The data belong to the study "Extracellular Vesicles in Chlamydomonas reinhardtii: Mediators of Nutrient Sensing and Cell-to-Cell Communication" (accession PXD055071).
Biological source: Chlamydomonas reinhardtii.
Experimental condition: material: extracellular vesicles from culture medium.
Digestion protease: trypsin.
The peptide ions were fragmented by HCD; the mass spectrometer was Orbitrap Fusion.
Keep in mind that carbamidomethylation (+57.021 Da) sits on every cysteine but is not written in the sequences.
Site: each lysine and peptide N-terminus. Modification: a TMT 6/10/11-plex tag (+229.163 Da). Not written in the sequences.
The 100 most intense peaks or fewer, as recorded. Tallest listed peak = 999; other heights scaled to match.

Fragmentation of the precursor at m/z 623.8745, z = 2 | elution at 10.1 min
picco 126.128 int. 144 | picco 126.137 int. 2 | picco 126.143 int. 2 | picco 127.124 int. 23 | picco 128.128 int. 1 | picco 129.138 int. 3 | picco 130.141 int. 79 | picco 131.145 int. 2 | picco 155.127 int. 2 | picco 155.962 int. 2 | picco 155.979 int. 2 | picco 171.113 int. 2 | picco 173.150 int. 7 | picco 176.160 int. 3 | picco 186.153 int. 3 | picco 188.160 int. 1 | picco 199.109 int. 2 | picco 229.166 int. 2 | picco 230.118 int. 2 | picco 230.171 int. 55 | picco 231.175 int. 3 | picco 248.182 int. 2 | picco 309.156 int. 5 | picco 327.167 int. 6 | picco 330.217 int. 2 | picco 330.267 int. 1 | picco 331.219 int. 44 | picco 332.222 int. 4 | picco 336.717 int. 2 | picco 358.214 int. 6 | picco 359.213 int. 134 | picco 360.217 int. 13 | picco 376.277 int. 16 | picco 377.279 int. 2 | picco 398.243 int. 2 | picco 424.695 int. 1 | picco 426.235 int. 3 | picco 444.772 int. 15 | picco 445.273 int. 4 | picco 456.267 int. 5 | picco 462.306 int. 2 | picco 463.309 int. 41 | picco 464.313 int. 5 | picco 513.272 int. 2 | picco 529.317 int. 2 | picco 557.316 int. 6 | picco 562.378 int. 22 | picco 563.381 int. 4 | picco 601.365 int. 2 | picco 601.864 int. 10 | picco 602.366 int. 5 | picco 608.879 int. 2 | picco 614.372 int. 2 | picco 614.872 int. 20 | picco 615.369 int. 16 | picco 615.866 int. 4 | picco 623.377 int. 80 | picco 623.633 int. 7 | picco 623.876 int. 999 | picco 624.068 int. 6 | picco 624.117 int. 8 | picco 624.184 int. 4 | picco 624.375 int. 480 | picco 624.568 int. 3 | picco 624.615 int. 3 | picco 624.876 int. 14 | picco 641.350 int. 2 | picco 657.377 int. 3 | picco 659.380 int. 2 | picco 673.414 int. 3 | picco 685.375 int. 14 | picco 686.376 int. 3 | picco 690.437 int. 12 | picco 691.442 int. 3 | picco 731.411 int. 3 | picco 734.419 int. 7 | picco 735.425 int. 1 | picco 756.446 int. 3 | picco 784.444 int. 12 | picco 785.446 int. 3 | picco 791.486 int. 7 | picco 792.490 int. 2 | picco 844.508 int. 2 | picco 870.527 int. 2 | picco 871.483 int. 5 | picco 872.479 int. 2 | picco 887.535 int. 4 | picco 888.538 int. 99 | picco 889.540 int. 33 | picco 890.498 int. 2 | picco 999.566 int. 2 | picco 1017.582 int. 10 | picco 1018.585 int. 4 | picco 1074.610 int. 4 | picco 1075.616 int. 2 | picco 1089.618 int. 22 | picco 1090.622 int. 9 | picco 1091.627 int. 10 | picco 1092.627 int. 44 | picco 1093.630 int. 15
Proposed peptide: EPTQVSK (0.99)
PTMs: only the fixed ones | Formula: C49[13C]8H97N11[15N]2O17 | Theoretical neutral mass: 1245.7334 Da | Share of listed intensity explained: 70% | Protein's organism: Chlamydomonas reinhardtii | Neutral mass: 1245.734 Da | Stretches of unproven order: none
Identified fragments: 623.876 -> p 2+, 126.128 -> reporter, 359.213 -> b1, 888.538 -> y6, 130.141 -> reporter, 230.171 -> tag ion, 331.219 -> a1, 463.309 -> y2, 889.540 -> y6 13C, 127.124 -> reporter, 562.378 -> y3, 614.872 -> p-H2O 2+, 376.277 -> y1, 615.369 -> p-H2O 2+ 13C, 444.772 -> y6 2+, 685.375 -> b4, 360.217 -> b1 13C, 690.437 -> y4, 784.444 -> b5, 791.486 -> y5, 327.167 -> internal-PTQ, 557.316 -> b3, 464.313 -> y2 13C, 871.483 -> b6, 456.267 -> b2, 309.156 -> internal-PTQ-H2O, 445.273 -> y6 2+ 13C, 563.381 -> y3 13C, 615.866 -> p-H2O 2+ 13C2, 332.222 -> a1 13C, 426.235 -> internal-PTQV, 756.446 -> a5, 657.377 -> a4, 129.138 -> reporter, 686.376 -> b4 13C, 231.175 -> tag ion 13C, 691.442 -> y4 13C, 673.414 -> y4-NH3, 785.446 -> b5 13C, 199.109 -> internal-PT, 870.527 -> y6-H2O, 131.145 -> reporter, 171.113 -> internal-PT-CO, 377.279 -> y1 13C, 513.272 -> internal-PTQVS, 336.717 -> y4-H2O 2+, 529.317 -> a3, 872.479 -> b6 13C, 792.490 -> y5 13C, 128.128 -> reporter